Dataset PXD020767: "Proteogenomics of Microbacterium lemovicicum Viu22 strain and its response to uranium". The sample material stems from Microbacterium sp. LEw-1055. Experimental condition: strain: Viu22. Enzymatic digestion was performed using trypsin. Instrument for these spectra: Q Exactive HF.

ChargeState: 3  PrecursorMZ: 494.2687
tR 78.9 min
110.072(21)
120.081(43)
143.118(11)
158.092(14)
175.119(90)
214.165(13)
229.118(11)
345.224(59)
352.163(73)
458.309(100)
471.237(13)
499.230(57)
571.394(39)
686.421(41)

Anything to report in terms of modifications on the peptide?
No, none to report.

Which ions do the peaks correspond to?
  175.119 y1
  345.224 y3
  458.309 y4
  571.394 y5
  686.421 y6
  352.163 b3
  499.230 b4
  158.092 y1-NH3
  471.237 a4
  229.118 DL internal
  110.072 Imm-H
  120.081 Imm-F

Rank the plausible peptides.
VDHFPAQDLLAVR 99%